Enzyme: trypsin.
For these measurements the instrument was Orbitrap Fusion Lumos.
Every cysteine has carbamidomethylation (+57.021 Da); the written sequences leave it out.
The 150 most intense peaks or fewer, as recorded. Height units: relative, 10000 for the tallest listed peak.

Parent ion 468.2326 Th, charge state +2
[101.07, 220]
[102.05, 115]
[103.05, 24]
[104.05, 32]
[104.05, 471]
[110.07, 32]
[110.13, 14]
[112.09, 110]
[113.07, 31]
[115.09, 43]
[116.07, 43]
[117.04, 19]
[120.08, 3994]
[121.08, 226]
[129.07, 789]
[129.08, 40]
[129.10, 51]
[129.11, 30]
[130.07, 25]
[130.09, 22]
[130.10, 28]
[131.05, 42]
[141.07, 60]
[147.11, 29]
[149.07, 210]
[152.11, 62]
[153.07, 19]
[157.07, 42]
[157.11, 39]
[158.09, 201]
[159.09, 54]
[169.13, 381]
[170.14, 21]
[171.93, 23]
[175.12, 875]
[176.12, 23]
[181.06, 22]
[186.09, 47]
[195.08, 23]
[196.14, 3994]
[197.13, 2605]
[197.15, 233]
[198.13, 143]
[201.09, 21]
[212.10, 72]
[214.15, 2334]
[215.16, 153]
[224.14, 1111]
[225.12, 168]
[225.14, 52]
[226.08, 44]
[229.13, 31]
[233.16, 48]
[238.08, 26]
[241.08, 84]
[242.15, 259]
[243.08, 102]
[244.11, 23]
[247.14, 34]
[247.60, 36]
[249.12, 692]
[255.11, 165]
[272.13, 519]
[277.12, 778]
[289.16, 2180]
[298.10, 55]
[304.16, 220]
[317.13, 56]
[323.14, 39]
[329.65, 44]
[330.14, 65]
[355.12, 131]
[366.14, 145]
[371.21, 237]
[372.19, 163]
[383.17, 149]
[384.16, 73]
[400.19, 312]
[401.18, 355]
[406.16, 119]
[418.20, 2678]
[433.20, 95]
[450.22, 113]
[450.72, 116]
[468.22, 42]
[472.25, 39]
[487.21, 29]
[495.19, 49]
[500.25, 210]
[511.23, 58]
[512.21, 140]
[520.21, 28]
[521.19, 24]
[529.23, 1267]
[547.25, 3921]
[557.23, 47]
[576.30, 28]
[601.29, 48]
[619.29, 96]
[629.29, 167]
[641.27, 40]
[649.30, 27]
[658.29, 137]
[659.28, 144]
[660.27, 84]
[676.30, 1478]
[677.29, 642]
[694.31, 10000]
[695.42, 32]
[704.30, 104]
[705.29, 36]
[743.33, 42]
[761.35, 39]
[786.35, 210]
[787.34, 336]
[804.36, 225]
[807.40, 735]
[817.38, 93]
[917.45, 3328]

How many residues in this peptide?
The peptide is 7 residues long.

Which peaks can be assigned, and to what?
175.12 y1, 289.16 y2, 418.20 y3, 547.25 y4, 694.31 y5, 807.40 y6, 242.15 b2, 761.35 b6, 157.11 y1-H2O, 158.09 y1-NH3, 272.13 y2-NH3, 400.19 y3-H2O, 401.18 y3-NH3, 529.23 y4-H2O, 676.30 y5-H2O, 677.29 y5-NH3, 224.14 b2-H2O, 225.12 b2-NH3, 371.21 b3-H2O, 372.19 b3-NH3, 500.25 b4-H2O, 629.29 b5-H2O, 743.33 b6-H2O, 101.07 a1, 214.15 a2, 249.12 internal-FE-CO, 277.12 internal-FE, 406.16 internal-FEE, 102.05 immonium E, 112.09 immonium R-NH3, 120.08 immonium F, 129.11 immonium R, 121.08 immonium F iso1, 176.12 y1 iso1, 215.16 a2 iso1, 225.14 b2-H2O iso1

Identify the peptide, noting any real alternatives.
{"QIFEENR": "99%"}

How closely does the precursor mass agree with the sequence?
theoretical_mz=468.2327; error=-0.2 ppm.